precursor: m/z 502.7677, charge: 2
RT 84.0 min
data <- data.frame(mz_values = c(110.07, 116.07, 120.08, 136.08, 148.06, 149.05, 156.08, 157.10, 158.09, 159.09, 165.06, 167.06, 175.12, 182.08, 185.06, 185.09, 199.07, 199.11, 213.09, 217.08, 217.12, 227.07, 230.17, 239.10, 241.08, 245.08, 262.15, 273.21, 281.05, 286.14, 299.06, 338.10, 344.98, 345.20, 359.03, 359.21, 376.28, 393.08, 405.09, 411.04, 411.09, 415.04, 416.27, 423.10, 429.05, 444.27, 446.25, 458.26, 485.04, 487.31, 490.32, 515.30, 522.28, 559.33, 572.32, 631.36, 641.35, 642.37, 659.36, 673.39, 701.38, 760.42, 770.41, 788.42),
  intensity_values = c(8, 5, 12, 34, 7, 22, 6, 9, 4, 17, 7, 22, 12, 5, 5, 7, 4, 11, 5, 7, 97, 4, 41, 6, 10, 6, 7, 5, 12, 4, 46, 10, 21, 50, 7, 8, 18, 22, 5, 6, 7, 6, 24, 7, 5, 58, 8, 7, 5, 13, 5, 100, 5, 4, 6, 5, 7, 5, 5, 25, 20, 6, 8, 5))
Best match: [TMT6plex]-DVAWSPT [0.95]
Modifications: a TMT 6/10/11-plex tag on the N-terminus
Calculated mass: 1003.5178 Da
Explained intensity: 53%
Source protein: Protein transport protein SEC13 (SEC13, Q04491)
Location: 209-215
Taxon: Saccharomyces cerevisiae
Observed mass: 1003.521 Da
Termini: one end was not made by the enzyme
Identified fragments: y2 at 217.12; b1 at 345.20; b2 at 444.27; b3 at 515.30; b4 at 701.38; b5 at 788.42; y2-H2O at 199.11; y3-H2O at 286.14; b5-H2O at 770.41; a2 at 416.27; a3 at 487.31; a4 at 673.39; a5 at 760.42; internal-SP-CO at 157.10; internal-SP at 185.09; imm. W at 159.09; intact tag at 230.17

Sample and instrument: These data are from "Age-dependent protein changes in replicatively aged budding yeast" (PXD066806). Sample: Saccharomyces cerevisiae. Recorded for this sample: strain: BY4743 (diploid); material: isolated nuclei. The digestion used trypsin. Analysis was carried out on Q Exactive.